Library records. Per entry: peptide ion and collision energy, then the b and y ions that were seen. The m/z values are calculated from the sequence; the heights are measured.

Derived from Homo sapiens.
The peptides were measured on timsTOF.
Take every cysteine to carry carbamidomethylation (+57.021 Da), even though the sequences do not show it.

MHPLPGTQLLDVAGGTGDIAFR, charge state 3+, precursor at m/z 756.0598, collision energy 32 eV
269.107;0.256 [b2]
322.187;0.333 [y2]
367.686;0.558 [b7^2]
393.224;0.306 [y3]
431.716;0.640 [b8^2]
479.243;0.438 [b4]
482.746;0.419 [y10^2]
488.258;0.333 [b9^2]
506.309;0.213 [y4]
532.280;0.477 [y11^2]
544.800;0.380 [b10^2]
589.794;0.465 [y12^2]
602.313;0.682 [b11^2]
621.336;0.229 [y5]
633.318;0.205 [b6]
646.336;0.426 [y13^2]
651.847;0.892 [b12^2]
678.357;0.372 [y6]
687.366;1.000 [b13^2]
715.877;0.554 [b14^2]
734.365;0.535 [b7]
744.387;0.500 [b15^2]
779.405;0.477 [y7]
794.911;0.229 [b16^2]
823.422;0.333 [b17^2]
836.426;0.380 [y8]
862.424;0.589 [b8]
893.448;0.721 [y9]
894.468;0.267 [y18^2]
937.477;0.202 [b19^2]
964.485;0.496 [y10]
972.996;0.403 [b20^2]
975.508;0.349 [b9]
999.536;0.291 [y20^2]
1046.530;0.570 [b21^2]
1063.553;0.120 [y11]
1088.592;0.442 [b10]
1178.580;0.225 [y12]
1203.619;0.527 [b11]
1291.664;0.198 [y13]
1302.688;0.101 [b12]
1373.725;0.143 [b13]
1404.748;0.093 [y14]

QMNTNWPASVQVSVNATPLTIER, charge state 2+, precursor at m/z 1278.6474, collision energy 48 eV
304.162;0.721 [y2]
589.240;0.721 [b5]
728.430;0.633 [y6]
775.319;0.435 [b6]
1014.558;0.456 [y9]
1030.441;0.347 [b9]
1129.510;1.000 [b10]
1200.658;0.367 [y11]
1257.568;0.252 [b11]
1427.785;0.381 [y13]
1443.669;0.326 [b13]
1656.780;0.347 [b15]

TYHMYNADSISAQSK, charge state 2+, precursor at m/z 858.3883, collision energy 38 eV
402.177;1.000 [b3]
520.273;0.450 [y5]
533.218;0.791 [b4]
696.281;0.318 [b5]
720.389;0.326 [y7]
810.324;0.349 [b6]
835.416;0.473 [y8]
881.361;0.589 [b7]
996.388;0.357 [b8]
1020.496;0.271 [y10]
1183.559;0.403 [y11]
1283.536;0.922 [b11]

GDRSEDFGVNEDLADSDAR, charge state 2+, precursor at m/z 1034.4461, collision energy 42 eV
660.258;0.568 [b6]
747.363;0.474 [y7]
862.390;0.347 [y8]
1206.502;1.000 [b11]
1408.634;0.411 [y13]
1620.677;0.589 [b15]

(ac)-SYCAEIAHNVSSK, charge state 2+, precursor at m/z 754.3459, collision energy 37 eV
293.113;0.235 [b2]
321.177;0.263 [y3]
420.245;0.247 [y4]
453.144;0.373 [b3]
524.181;0.130 [b4]
534.288;0.664 [y5]
653.224;0.458 [b5]
671.347;0.263 [y6]
742.384;1.000 [y7]
766.308;0.113 [b6]
837.345;0.198 [b7]
855.468;0.328 [y8]
974.404;0.267 [b8]
984.511;0.211 [y9]
1055.548;0.223 [y10]
1088.447;0.190 [b9]
1187.515;0.093 [b10]
1215.579;0.243 [y11]
1274.547;0.267 [b11]
1361.579;0.206 [b12]